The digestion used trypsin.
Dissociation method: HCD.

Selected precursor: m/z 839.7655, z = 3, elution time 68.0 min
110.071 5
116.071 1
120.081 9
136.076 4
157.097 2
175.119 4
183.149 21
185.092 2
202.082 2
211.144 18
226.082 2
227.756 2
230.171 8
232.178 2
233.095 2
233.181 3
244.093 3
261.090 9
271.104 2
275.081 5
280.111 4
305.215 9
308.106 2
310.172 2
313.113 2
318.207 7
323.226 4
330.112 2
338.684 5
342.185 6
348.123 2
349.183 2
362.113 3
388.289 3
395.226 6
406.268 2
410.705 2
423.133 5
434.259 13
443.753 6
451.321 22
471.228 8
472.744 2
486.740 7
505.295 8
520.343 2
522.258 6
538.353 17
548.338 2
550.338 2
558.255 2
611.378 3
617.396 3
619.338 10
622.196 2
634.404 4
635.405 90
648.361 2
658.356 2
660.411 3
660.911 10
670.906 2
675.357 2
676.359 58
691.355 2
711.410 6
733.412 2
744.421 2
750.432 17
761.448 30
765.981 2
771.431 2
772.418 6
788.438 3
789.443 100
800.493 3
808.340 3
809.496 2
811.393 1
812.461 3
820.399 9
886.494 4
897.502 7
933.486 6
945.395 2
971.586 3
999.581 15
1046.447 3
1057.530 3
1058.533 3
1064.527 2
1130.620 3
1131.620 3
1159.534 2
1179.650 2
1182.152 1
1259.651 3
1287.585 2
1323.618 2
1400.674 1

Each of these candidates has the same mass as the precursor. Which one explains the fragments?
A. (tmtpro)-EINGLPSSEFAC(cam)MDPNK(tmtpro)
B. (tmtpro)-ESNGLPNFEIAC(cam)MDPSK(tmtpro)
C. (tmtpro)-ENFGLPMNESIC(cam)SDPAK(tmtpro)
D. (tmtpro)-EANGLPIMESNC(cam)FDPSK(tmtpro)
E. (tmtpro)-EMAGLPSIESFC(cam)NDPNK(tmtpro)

Choose D, (tmtpro)-EANGLPIMESNC(cam)FDPSK(tmtpro).

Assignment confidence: 0.90
Peak annotations: b5 (789.443); y3 (635.405); b4 (676.359); a5 (761.448); y1 (451.321); LP-CO internal (183.149); LP internal (211.144); y2 (538.353); y4 (750.432); b7 (999.581); b1 (434.259); b3 (619.338); ME internal (261.090); F immonium (120.081); whole tag (305.215); PIME internal (471.228); b2 (505.295); y5 (897.502); y3++ (318.207); PIM internal (342.185); b5-NH3 (772.418); C(cam)FD internal (423.133); NC(cam) internal (275.081); b6 (886.494); C(cam)F-CO internal (280.111); b8 isotope (1131.620); a7 (971.586); y3-H2O (617.396); y6 isotope (1058.533); b8 (1130.620); y6 (1057.530); SNC(cam) internal (362.113); b5-H2O (771.431); PS internal (185.092); SN internal (202.082); ME-CO internal (233.095); MES internal (348.123); y4-NH3 (733.412); a4 (648.361); C(cam)F internal (308.106); y2-H2O (520.343); PS-CO internal (157.097); MES-H2O internal (330.112)